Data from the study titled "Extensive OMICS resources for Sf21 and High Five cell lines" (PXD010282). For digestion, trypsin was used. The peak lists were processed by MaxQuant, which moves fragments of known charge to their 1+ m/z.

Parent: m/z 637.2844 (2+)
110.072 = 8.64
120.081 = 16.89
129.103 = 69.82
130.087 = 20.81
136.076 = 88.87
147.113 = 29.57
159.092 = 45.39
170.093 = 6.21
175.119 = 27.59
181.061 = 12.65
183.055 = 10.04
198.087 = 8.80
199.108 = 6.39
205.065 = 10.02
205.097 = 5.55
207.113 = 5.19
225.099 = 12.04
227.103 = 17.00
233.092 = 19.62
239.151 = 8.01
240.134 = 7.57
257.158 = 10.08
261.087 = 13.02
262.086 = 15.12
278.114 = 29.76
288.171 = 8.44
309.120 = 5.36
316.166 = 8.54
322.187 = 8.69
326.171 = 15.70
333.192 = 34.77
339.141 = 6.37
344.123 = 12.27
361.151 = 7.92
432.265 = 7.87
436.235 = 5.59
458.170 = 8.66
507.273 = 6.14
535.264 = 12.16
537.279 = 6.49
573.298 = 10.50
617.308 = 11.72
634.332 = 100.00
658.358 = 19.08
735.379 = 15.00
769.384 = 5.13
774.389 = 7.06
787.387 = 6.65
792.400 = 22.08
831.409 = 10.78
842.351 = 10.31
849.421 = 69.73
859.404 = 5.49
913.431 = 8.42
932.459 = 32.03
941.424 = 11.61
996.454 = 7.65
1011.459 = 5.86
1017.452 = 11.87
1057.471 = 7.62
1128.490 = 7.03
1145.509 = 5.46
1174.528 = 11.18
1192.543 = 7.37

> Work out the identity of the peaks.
[(175.119, "y(1)"), (322.187, "y(2)"), (436.235, "y(3)"), (537.279, "y(4)"), (634.332, "y(5)"), (735.379, "y(6)"), (792.400, "y(7)"), (849.421, "y(8)"), (996.454, "y(9)"), (278.114, "b(2)"), (617.308, "y(5)-NH3"), (774.389, "y(7)-H2O"), (831.409, "y(8)-H2O"), (932.459, "y(9)-CH4SO"), (261.087, "b(2)-NH3"), (361.151, "b(3)-CH4SO"), (199.108, "int(TP)"), (205.065, "int(M(ox)G)"), (262.086, "int(NM(ox))"), (120.081, "imm F"), (136.076, "imm Y")]

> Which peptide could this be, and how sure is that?
YNM(ox)GGTPTNFR
Confidence in the match: very high, 99%

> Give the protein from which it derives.
Succinate dehydrogenase [ubiquinone] flavoprotein subunit, mitochondrial (LOC118271964, A0A9R0D881, Spodoptera frugiperda), residues 400 to 410 (other genes whose proteins hold it: 2).

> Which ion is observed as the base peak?
Peak at m/z 634.332, assigned y(5): the last 5 residues (PTNFR), charge 1+.

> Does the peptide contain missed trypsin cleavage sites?
No, none.